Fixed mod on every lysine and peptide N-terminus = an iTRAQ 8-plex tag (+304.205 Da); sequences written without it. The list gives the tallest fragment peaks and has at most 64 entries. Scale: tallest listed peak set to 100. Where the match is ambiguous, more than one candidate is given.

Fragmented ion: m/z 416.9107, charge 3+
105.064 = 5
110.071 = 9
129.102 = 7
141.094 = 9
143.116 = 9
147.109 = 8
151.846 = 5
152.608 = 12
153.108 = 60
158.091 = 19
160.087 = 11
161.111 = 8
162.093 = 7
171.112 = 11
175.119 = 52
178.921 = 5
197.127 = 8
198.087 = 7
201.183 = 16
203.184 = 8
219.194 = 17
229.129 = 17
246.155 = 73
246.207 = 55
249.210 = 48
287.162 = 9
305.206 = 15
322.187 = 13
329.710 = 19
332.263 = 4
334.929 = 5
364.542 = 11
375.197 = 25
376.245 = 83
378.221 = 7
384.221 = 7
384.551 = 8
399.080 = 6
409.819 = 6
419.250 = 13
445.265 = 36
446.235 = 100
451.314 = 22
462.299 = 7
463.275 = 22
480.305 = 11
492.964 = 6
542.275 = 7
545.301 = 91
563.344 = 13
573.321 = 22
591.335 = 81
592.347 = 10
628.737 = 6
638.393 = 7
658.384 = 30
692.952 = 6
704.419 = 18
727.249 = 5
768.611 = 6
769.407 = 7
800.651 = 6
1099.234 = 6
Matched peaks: 143.12 int(VA-CO) | 158.09 y1-NH3 | 171.11 int(VA) | 175.12 y1 | 229.13 y2-NH3 | 246.16 y2 | 375.20 y3 | 376.25 b1 | 445.27 b2-H2O | 446.24 y4 | 463.28 b2 | 545.30 y5 | 563.34 a3 | 573.32 b3-H2O | 591.34 b3 | 658.38 y6 | 704.42 b4 | 769.41 y7-NH3
Best candidate: ASQIVAEAR (confidence 0.99)
Mods: only the fixed ones | Elemental formula: C46[13C]7H93N16[15N]O17 | Calculated mass: 1247.7141 Da | Precursor mass error: -3.0 ppm | Matched intensity: 57% | Bonds covered: 8 of 8 | Protein's organism: Phaeodactylum tricornutum | Precursor neutral mass: 1247.710 Da | Residues the ladder does not order: none

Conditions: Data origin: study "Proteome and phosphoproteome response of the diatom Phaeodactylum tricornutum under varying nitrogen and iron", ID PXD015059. The sample is from Phaeodactylum tricornutum. Conditions of this sample: material: cells. The peptides result from digestion with trypsin. Which instrument? LTQ Orbitrap Velos.